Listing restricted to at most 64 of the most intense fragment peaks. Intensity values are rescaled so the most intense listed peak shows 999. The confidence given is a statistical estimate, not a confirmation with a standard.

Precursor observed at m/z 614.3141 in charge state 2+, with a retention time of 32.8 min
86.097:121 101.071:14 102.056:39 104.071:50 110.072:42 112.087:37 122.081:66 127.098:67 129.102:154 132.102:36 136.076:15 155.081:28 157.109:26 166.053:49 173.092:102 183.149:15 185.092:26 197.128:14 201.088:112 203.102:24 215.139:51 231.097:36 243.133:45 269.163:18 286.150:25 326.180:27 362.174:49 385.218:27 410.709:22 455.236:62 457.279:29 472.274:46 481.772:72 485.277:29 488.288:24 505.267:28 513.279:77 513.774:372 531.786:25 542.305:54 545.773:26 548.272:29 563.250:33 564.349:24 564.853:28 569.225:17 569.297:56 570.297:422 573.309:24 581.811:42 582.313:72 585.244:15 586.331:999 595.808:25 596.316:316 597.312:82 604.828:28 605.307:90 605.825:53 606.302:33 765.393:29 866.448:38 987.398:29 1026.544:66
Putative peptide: REQTLHTPVM(+15.99)
Posterior probability: 0.85
Also possible: nothing close
Formula: C51H86N16O17S
Calculated mass: 1226.6078 Da
Bonds covered: 4 of 9
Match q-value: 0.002
Residues the ladder does not order: R1-E2, Q3-H6, P8-V9
Fragment assignments:
L/I immonium 86.097
Q immonium 101.071
E immonium 102.056
H immonium 110.072
R-NH3 immonium 112.087
y1 166.053
b2 286.150
y3 362.174
b9^2 531.786
p-CH4SO^2 582.313
p-H2O^2 605.307
b6 765.393
b7 866.448

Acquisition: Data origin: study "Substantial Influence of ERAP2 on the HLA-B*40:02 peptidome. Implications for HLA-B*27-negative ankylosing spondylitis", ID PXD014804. The sample analysed here came from Homo sapiens. Experimental condition: strain: HMy2.C1R transfected with HLA-B*40:02; material: B lymphoblastoid cells; extract: HLA class I-bound peptides (W6/32 immunoaffinity, acid elution). Undigested sample; no protease applied. Data were collected with HCD fragmentation on Q Exactive.